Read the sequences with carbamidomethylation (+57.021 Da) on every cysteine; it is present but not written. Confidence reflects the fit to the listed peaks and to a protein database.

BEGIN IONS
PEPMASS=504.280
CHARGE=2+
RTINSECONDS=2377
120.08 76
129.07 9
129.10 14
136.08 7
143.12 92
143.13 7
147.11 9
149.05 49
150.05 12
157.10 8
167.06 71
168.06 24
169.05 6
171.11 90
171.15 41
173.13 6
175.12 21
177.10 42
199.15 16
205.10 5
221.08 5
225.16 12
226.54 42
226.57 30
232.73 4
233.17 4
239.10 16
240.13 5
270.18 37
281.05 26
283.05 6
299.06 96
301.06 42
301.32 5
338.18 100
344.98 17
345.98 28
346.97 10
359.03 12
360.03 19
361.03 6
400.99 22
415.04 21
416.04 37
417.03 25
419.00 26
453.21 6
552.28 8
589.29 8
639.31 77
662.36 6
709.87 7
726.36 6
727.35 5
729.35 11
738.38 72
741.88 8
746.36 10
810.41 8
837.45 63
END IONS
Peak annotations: {"y2+": 338.18, "a2+": 143.12, "b2+": 171.11, "y5+": 639.31, "y6+": 738.38, "y7+": 837.45, "b3+": 270.18, "y1+": 175.12, "y4+": 552.28, "imm(Y)": 136.08, "y3+": 453.21}
Proposed sequence: AVVVSVDYR (99%)
PTMs: none
Chemical formula: C45H74N12O14
Calculated mass: 1006.5447 Da
Cleavages seen: 7 of 8
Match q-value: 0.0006
Residues whose order the peaks leave open: A1-V2

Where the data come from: Species sampled: Fomitopsis pinicola. The proteins underwent trypsin digestion. Acquired on Orbitrap Exploris 480.